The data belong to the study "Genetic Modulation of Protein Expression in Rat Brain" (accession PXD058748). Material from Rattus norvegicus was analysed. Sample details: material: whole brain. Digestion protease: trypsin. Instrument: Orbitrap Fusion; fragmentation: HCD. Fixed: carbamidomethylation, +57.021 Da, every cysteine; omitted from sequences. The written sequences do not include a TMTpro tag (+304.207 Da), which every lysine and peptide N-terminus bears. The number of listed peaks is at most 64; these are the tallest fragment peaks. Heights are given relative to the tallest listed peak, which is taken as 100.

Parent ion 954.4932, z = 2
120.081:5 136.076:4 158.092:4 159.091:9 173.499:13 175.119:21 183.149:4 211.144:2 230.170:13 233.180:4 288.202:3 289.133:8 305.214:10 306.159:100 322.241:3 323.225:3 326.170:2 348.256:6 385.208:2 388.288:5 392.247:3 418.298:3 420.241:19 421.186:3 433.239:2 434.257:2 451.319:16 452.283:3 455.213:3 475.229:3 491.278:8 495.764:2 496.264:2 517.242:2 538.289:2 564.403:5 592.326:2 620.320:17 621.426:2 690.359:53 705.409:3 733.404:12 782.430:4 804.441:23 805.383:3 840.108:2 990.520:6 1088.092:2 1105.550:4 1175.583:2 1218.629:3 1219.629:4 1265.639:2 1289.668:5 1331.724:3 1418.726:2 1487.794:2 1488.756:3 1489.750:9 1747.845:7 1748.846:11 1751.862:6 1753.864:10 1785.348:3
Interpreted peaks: y(1)-NH3 at 158.092; immonium W at 159.091; y(1) at 175.119; y(2)-NH3 at 289.133; whole tag at 305.214; y(2) at 306.159; internal-AELA at 385.208; a(1) at 392.247; b(1) at 420.241; y(3) at 421.186; b(2) at 491.278; y(4)-NH3 at 517.242; a(3) at 592.326; b(3) at 620.320; y(6) at 690.359; a(4) at 705.409; b(4) at 733.404; b(5) at 804.441; y(7) at 805.383; b(6) at 990.520; y(10) at 1175.583; b(8) at 1218.629; b(8) 13C at 1219.629; b(11) at 1487.794; y(13) at 1488.756
Potential peptides: {"DAELAWIDGVLDMR": 0.99}
Mods: only the fixed ones; Monoisotopic mass: 1906.9783 Da; Precursor mass error: -3.4 ppm; Share of listed intensity explained: 64%; Bond coverage: 11 of 13; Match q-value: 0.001; From protein: Cleavage and polyadenylation specificity factor subunit 2 (Cpsf2, A0A0G2KA08); Organism: Rattus norvegicus; Precursor neutral mass: 1906.972 Da